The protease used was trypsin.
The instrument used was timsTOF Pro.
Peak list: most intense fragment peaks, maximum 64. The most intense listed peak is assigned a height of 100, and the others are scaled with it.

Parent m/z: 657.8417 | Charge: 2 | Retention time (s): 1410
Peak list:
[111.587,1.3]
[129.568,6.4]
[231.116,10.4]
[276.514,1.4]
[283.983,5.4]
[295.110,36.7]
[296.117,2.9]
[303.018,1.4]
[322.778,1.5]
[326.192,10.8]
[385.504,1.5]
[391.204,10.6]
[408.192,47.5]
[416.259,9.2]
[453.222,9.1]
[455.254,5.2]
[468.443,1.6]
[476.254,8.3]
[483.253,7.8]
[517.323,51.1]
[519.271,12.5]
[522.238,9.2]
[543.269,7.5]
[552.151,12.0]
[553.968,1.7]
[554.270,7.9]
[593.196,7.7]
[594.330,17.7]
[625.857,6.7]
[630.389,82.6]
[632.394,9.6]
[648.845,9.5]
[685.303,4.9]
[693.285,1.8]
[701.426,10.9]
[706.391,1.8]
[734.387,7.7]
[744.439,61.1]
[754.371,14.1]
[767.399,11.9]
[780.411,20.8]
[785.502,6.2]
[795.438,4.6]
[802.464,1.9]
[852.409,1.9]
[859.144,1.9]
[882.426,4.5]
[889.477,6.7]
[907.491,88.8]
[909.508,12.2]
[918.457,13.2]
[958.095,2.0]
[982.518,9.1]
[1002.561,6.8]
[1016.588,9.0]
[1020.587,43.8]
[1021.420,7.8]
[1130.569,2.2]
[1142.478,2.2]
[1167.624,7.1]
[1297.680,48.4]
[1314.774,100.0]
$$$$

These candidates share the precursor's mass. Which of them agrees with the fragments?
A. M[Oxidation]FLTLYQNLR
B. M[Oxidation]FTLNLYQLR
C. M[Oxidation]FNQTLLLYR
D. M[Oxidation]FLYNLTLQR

Result: D, M[Oxidation]FLYNLTLQR. Ion types: b and y; matched: 4 for A, 3 for B, 2 for C and 8 for D.

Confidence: 99%
Peak assignments:
m/z 416.259: y(3)
m/z 630.389: y(5)
m/z 744.439: y(6)
m/z 907.491: y(7)
m/z 1020.587: y(8)
m/z 295.110: b(2)
m/z 408.192: b(3)
m/z 685.303: b(5)
m/z 889.477: y(7)-H2O
m/z 1002.561: y(8)-H2O
m/z 734.387: b(6)-CH4SO
m/z 648.845: p-H2O^2